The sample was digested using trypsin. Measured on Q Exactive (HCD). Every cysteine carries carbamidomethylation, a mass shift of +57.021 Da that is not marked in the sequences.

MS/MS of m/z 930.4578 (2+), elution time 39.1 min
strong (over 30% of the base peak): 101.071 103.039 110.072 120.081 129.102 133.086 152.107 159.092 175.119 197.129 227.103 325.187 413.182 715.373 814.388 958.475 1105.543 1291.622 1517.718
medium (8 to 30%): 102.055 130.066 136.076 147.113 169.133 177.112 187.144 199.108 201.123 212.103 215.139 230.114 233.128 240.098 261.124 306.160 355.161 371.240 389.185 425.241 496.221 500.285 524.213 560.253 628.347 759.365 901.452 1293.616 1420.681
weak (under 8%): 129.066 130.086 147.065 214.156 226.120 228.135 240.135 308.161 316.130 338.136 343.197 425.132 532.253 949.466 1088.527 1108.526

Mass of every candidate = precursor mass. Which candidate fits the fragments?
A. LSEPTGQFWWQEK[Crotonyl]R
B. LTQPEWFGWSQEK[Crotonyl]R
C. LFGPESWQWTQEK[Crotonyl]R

B: LTQPEWFGWSQEK[Crotonyl]R.

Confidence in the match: high
Peak annotations: 1517.718 y11, 958.475 y7, 101.071 Q immonium, 1105.543 y8, 715.373 y5, 197.129 b2-H2O, 227.103 PE internal, 325.187 b3-H2O, 175.119 y1, 1291.622 y9, 159.092 W immonium, 814.388 y12-H2O^2+, 413.182 PEW internal, 120.081 F immonium, 371.240 y2, 759.365 y11^2+, 901.452 y6, 199.108 PE-CO internal, 230.114 TQ internal, 215.139 b2, 628.347 y4, 187.144 a2, 500.285 y3, 212.103 TQ-H2O internal, 560.253 PEWF internal, 355.161 QPE internal, 102.055 E immonium, 226.120 QP internal, 1088.527 y8-NH3, 316.130 EW internal, 343.197 b3